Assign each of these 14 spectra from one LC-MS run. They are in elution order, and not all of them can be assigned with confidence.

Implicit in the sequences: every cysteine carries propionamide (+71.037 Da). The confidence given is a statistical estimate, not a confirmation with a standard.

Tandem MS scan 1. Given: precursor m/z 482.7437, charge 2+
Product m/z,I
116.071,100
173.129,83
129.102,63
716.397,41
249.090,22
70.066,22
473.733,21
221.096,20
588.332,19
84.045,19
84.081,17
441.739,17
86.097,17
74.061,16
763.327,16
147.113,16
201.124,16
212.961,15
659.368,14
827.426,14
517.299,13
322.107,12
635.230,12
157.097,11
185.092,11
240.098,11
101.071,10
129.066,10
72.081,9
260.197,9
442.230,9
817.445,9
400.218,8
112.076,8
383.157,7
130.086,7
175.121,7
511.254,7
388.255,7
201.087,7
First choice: M[Oxidation]TGAAEQIK
Probability: 99%
Alternatives: none
Organism: Bos taurus | Specificity: one end was not made by the enzyme
Peak identities: [(74.061, "immonium T"), (84.045, "immonium E-H2O"), (84.081, "immonium K-NH3"), (86.097, "immonium L/I"), (101.071, "immonium Q"), (129.102, "y1-H2O"), (130.086, "y1-NH3"), (147.113, "y1"), (185.092, "b2-CH4SO"), (221.096, "a2"), (249.090, "b2"), (260.197, "y2"), (388.255, "y3"), (400.218, "y8-H2O 2+"), (442.230, "AEQI internal"), (473.733, "prec-H2O 2+"), (517.299, "y4"), (588.332, "y5"), (659.368, "y6"), (716.397, "y7"), (817.445, "y8")]

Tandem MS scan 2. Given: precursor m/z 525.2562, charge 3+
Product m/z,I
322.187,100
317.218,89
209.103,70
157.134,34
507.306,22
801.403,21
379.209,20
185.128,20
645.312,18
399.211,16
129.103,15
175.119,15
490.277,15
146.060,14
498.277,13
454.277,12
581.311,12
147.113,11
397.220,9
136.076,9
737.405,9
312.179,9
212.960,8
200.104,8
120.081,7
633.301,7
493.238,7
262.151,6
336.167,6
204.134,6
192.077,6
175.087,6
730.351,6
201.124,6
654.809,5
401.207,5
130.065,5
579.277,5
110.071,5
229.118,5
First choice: LAQSNGWGVM[Dioxidation]VSHR
Probability: 20%
Alternatives: LAQSNGW[Dioxidation]GVMVSHR (15%); anything else (65%)
Peak identities under the best match: [(110.071, "immonium H"), (157.134, "a2"), (175.119, "y1"), (185.128, "b2"), (312.179, "y2"), (399.211, "y3"), (493.238, "y8-H2O 2+"), (498.277, "y4")]

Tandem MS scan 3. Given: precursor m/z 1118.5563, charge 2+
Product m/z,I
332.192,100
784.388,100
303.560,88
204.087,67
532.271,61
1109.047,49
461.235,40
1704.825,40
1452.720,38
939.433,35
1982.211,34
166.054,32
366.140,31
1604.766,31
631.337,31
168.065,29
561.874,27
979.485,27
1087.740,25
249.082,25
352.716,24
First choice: SSRPIQDSQGSLQGYVAEGGAK as its M+1 isotope
Probability: 90%
Alternatives: none
Organism: Bos taurus
Peak identities: [(332.192, "y4"), (461.235, "y5"), (532.271, "y6"), (631.337, "y7"), (784.388, "b7"), (979.485, "y10"), (1109.047, "prec-H2O 2+"), (1604.766, "b15")]

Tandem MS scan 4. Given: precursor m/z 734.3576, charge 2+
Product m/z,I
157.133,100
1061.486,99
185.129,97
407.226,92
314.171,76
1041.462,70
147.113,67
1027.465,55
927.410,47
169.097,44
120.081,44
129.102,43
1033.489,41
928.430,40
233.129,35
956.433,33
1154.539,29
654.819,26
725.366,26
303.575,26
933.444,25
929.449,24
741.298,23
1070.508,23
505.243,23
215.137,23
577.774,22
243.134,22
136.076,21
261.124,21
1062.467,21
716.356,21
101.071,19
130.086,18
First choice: AIEINPDSAQPYK with a sodium ion in place of a proton (+21.982 Da); the site is not settled
Probability: 90%
Alternatives: none
Organism: Bos taurus
Peak identities: [(101.071, "immonium Q"), (129.102, "y1-H2O"), (130.086, "y1-NH3"), (136.076, "immonium Y"), (147.113, "y1"), (157.133, "a2"), (185.129, "b2"), (215.137, "IE-CO internal"), (233.129, "PY-CO internal"), (243.134, "IE internal"), (261.124, "PY internal"), (314.171, "b3"), (407.226, "y3"), (577.774, "y10 2+"), (927.410, "y8"), (1033.489, "a10"), (1041.462, "y9"), (1061.486, "b10"), (1154.539, "y10")]

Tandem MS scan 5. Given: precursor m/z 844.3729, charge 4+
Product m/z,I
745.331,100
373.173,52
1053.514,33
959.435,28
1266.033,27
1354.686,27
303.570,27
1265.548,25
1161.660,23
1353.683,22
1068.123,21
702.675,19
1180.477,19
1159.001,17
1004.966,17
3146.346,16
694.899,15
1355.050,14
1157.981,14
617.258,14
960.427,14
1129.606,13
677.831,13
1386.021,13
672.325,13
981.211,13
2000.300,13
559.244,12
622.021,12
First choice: AVSDWIDEQEKGSSDHAESENVDVPAEDEGK as its M+2 isotope
Probability: 60%
Alternatives: anything else (40%)
Peak identities: [(373.173, "b4"), (559.244, "b5"), (672.325, "b6"), (745.331, "y7"), (959.435, "y9"), (1068.123, "y29 3+"), (1157.981, "b21 2+")]

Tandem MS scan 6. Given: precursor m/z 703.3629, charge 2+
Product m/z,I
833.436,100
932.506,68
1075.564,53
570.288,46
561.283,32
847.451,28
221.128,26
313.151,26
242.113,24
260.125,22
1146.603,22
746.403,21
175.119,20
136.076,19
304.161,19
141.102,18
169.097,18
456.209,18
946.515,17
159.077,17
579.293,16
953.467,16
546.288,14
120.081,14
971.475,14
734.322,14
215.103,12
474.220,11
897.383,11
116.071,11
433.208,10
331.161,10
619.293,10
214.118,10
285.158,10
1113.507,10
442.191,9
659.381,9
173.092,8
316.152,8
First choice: TGTAE[Methyl]VSSILEER
Probability: 90%
Alternatives: none
Organism: Bos taurus
Peak identities: [(159.077, "b2"), (173.092, "TA internal"), (175.119, "y1"), (215.103, "AE[Methyl] internal"), (242.113, "b3-H2O"), (260.125, "b3"), (304.161, "y2"), (313.151, "b4-H2O"), (316.152, "TAE[Methyl] internal"), (331.161, "b4"), (433.208, "y3"), (456.209, "b5-H2O"), (474.220, "b5"), (546.288, "y4"), (746.403, "y6"), (833.436, "y7"), (932.506, "y8"), (1075.564, "y9"), (1146.603, "y10")]

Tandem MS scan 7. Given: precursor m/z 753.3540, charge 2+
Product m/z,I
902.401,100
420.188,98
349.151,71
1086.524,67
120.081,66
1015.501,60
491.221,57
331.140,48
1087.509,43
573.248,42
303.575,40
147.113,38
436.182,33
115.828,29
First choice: [Carbamyl]-GTFAALSELHCDK
Probability: 90%
Alternatives: none
Organism: Bos taurus
Peak identities: [(120.081, "immonium F"), (147.113, "y1"), (331.140, "b3-H2O"), (349.151, "b3"), (420.188, "b4"), (436.182, "y3"), (491.221, "b5"), (573.248, "y4"), (902.401, "y7"), (1015.501, "y8"), (1086.524, "y9")]

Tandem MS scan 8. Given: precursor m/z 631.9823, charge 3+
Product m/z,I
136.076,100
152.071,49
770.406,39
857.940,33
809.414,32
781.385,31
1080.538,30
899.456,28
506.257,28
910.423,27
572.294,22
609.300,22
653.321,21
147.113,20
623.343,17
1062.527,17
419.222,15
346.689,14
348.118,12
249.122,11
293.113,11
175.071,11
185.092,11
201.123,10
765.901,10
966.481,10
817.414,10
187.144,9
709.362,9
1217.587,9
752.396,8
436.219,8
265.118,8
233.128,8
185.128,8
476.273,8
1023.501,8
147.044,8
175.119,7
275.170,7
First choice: YP[Oxidation]SLSLHGIEGAFSGSGAK
Probability: 60%
Alternatives: anything else (40%)
Peak identities: [(136.076, "immonium Y"), (147.113, "y1"), (201.123, "y2-NH3"), (249.122, "a2"), (275.170, "y3"), (419.222, "y5"), (436.219, "b8 2+"), (506.257, "y6"), (609.300, "y13 2+"), (653.321, "y7"), (709.362, "y15 2+"), (765.901, "y16 2+"), (781.385, "y9"), (809.414, "y17 2+"), (910.423, "y10"), (1023.501, "y11"), (1062.527, "y12-H2O"), (1080.538, "y12"), (1217.587, "y13")]

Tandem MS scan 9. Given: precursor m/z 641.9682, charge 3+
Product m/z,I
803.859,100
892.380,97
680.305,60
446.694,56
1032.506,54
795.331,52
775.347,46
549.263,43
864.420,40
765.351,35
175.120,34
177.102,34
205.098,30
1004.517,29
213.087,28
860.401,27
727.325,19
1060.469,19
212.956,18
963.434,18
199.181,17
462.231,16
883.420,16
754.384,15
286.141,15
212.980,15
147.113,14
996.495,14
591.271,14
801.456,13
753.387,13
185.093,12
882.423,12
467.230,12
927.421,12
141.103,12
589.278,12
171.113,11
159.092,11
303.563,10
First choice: GFIGPGVDVPAPDMSTGER and a sodium ion in place of a proton (+21.982 Da), position not fixed by the fragments
Probability: 90%
Alternatives: none
Peak identities: [(171.113, "IG internal"), (175.120, "y1"), (177.102, "a2"), (185.093, "PD-CO internal"), (205.098, "b2"), (213.087, "PD internal"), (446.694, "y8 2+"), (462.231, "y4"), (549.263, "y5"), (680.305, "y6"), (765.351, "b8"), (775.347, "y15 2+"), (795.331, "y7"), (803.859, "y16 2+"), (860.401, "y17 2+"), (864.420, "b9"), (892.380, "y8"), (1004.517, "a11"), (1032.506, "b11"), (1060.469, "y10")]

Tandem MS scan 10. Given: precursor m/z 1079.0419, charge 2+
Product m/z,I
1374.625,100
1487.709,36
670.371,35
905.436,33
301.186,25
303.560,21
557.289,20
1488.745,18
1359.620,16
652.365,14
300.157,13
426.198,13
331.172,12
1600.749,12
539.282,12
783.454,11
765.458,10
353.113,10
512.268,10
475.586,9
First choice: SGLGELILPENEP[Oxidation]GSSIM[Oxidation]PGK
Probability: 35%
Alternatives: anything else (65%)
Peak identities: [(300.157, "LGE internal"), (301.186, "y3"), (426.198, "b5-H2O"), (539.282, "b6-H2O"), (557.289, "b6"), (652.365, "b7-H2O"), (670.371, "b7"), (765.458, "b8-H2O"), (783.454, "b8"), (905.436, "y9"), (1374.625, "y13"), (1487.709, "y14")]

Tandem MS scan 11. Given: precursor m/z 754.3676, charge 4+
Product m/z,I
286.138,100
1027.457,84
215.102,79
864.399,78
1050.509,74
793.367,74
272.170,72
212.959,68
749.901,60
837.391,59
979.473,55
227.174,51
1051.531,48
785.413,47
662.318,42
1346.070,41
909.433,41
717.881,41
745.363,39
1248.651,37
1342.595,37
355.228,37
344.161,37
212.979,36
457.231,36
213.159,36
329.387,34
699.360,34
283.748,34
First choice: DVAVAELSQQGCSVIVSDLYAMNFEPR as its M+2 isotope
Probability: 90%
Alternatives: none
Organism: Bos taurus
Peak identities: [(213.159, "VI internal"), (215.102, "b2"), (272.170, "y2"), (286.138, "b3"), (662.318, "y5"), (785.413, "b8"), (793.367, "y6"), (864.399, "y7"), (1027.457, "y8"), (1050.509, "y18 2+"), (1342.595, "y11")]

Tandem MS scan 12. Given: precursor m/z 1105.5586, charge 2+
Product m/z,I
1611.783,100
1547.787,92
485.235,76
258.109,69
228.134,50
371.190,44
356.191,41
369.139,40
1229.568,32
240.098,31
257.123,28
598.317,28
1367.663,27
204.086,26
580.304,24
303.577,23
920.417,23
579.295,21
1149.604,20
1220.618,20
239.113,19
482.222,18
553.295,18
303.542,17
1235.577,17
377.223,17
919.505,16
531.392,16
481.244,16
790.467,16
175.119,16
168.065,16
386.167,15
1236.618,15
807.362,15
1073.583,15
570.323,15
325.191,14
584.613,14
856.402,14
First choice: VQQELPFM[Oxidation]ATENIIMAMVK as its M+1 isotope
Probability: 99%
Alternatives: none
Organism: Bos taurus
Peak identities: [(228.134, "b2"), (356.191, "b3"), (371.190, "QEL internal"), (377.223, "y3"), (386.167, "QQE internal"), (485.235, "b4"), (570.323, "a5"), (579.295, "y5"), (580.304, "b5-H2O"), (598.317, "b5"), (919.505, "y8"), (1149.604, "y10"), (1220.618, "y11"), (1367.663, "y12"), (1547.787, "y14-CH4SO"), (1611.783, "y14")]

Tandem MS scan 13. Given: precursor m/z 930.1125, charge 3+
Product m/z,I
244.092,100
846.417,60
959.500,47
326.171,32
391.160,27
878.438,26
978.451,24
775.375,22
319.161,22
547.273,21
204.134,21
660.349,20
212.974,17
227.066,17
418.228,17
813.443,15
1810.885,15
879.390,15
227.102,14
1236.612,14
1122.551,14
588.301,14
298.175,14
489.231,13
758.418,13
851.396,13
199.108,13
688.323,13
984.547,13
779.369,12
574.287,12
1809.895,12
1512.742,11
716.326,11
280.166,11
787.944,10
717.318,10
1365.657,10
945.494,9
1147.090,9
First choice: no reliable match

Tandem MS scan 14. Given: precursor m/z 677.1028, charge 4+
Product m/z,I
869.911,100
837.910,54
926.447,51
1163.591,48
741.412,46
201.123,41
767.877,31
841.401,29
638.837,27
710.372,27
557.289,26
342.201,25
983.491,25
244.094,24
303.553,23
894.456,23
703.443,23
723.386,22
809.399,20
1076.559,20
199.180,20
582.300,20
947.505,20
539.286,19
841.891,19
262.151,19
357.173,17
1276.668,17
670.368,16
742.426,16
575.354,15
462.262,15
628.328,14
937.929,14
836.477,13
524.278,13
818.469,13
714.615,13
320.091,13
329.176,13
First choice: SLQDIIAILGM[Oxidation]DE[Methyl]LSEEDKLTVSR
Probability: 85%
Alternatives: anything else (15%)
Peak identities: [(201.123, "b2"), (244.094, "QD internal"), (262.151, "y2"), (320.091, "GM[Oxidation]D internal"), (329.176, "b3"), (342.201, "DII internal"), (357.173, "LQD internal"), (462.262, "y4"), (539.286, "b5-H2O"), (557.289, "b5"), (575.354, "y5"), (582.300, "y10 2+"), (638.837, "y11 2+"), (670.368, "b6"), (703.443, "y6"), (710.372, "y12 2+"), (741.412, "b7"), (767.877, "y13 2+"), (809.399, "y14-CH4SO 2+"), (818.469, "y7"), (836.477, "b8-H2O"), (837.910, "y15-CH4SO 2+"), (841.401, "y14 2+"), (869.911, "y15 2+"), (894.456, "y16-CH4SO 2+"), (926.447, "y16 2+"), (947.505, "y8"), (1076.559, "y9"), (1163.591, "y10"), (1276.668, "y11")]

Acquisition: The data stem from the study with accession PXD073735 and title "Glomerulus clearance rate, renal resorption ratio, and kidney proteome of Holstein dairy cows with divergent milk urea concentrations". Species sampled: Bos taurus. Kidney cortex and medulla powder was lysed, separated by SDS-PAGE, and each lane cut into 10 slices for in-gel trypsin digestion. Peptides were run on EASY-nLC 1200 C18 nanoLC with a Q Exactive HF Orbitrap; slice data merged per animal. The sample: strain: German Holstein; material: kidney cortex and medulla; medium: total mixed ration, 15% crude protein. The enzyme used for digestion was trypsin. The peptides were measured on Q Exactive HF.